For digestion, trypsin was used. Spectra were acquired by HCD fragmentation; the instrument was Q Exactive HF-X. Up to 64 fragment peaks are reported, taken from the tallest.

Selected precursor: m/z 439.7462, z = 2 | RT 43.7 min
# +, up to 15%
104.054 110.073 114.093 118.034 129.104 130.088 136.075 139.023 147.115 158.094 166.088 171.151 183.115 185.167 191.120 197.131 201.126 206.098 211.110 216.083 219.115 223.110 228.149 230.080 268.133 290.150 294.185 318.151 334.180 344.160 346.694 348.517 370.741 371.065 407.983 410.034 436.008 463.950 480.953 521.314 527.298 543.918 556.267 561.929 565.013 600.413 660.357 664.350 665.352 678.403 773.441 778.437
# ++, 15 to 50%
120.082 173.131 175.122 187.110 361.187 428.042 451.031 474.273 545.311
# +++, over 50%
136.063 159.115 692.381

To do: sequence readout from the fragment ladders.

The neutral mass of the precursor (m/z 439.7462, 2+) is 877.478 Da.

y ions read from the C-terminal end; the starting point is water plus a proton (19.018):
y1 175.122: +156.104 = R
y2 290.150: +115.028 = D
y3 361.187: +71.037 = A
y4 474.273: +113.086 = L/I
y5 545.311: +71.038 = A
y6 692.381: +147.070 = F
Gap from the last y ion to MH+: 186.10 = a gap (could be S + V, in either order)

Take a proton (1.007) as the start and read the b series from the N-terminus:
b2 187.110: +186.103 = a gap (could be S + V, in either order)
b3 334.180: +147.070 = F

That gives <gap 186.103>FALADR; these steps do not settle the rest. I and L are not distinguished.

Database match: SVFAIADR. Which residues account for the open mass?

186.103: SV, 186.100 by calculation
The whole peptide comes to 877.466 Da, against 877.478 measured.

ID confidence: 99%
Fragment ions:
y1 175.122
y2 290.150
y3 361.187
y4 474.273
y5 545.311
y6 692.381
y6 2+ 346.694
b2 187.110
b3 334.180
y1-NH3 158.094
y3-NH3 344.160
y5-H2O 527.298
y7-H2O 773.441
a2 159.115
internal FA-CO 191.120
internal FA 219.115
F immonium 120.082